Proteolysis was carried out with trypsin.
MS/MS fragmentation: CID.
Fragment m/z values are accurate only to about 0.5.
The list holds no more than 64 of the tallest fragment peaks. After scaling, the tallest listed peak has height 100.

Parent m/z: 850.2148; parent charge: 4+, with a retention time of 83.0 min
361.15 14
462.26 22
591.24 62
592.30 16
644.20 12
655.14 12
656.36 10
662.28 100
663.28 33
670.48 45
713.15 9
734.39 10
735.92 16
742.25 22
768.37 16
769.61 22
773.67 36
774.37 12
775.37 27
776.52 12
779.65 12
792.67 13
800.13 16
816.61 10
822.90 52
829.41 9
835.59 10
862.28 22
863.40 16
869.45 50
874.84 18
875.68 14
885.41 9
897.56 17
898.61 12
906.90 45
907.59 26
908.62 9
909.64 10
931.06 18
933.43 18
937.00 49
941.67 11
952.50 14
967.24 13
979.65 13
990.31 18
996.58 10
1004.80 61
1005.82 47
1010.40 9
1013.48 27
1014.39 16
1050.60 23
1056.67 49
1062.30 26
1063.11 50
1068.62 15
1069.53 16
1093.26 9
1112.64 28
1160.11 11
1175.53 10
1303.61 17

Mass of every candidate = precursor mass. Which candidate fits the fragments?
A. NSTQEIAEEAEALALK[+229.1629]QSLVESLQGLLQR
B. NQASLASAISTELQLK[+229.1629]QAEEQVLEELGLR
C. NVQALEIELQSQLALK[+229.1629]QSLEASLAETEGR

It's C: NVQALEIELQSQLALK[+229.1629]QSLEASLAETEGR.

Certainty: 0.99
Fragment assignments: 361.15: y(3); 462.26: y(4); 591.24: y(5); 592.30: y(5) isotope; 662.28: y(6); 663.28: y(6) isotope; 768.37: b(7); 769.61: b(14)(2+); 775.37: y(7); 776.52: y(7) isotope; 862.28: y(8); 869.45: a(8); 897.56: b(8); 898.61: b(8) isotope; 931.06: y(15)(2+); 933.43: y(9); 1004.80: b(16)(2+); 1068.62: b(17)(2+); 1175.53: y(11)